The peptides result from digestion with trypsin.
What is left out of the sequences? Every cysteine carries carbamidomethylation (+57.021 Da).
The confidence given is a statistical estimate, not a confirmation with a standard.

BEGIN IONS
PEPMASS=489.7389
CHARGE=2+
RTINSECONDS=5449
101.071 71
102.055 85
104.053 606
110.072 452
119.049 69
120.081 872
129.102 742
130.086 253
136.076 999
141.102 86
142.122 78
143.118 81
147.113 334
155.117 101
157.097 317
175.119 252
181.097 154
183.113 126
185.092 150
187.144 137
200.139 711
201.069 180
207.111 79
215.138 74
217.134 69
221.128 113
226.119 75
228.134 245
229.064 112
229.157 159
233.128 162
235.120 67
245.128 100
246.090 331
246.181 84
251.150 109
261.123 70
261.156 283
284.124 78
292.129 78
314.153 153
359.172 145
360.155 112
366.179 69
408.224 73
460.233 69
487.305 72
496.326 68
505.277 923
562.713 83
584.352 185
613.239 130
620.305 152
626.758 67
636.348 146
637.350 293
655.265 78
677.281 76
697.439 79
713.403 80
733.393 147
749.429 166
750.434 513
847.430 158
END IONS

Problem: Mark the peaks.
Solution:
147.113 → y1 +K
261.156 → y2 +N
408.224 → y3 +F
505.277 → y4 +P
620.305 → y5 +D
733.393 → y6 +L
847.430 → y7 +N
246.090 → b2 +MN
359.172 → b3 +L
129.102 → y1-H2O
130.086 → y1-NH3
229.064 → b2-NH3
360.155 → DPF internal
104.053 → imm M
120.081 → imm F

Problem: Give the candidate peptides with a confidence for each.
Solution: MNLDPFNK (99%)

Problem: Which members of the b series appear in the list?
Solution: b2 and b3.

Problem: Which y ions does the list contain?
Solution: y1, y2, y3, y4, y5, y6 and y7.

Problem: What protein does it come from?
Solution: ATP-binding cassette sub-family C member 2 (Abcc2, Q8VI47), residues 1391 to 1398; the same sequence is also encoded elsewhere (other genes: 2).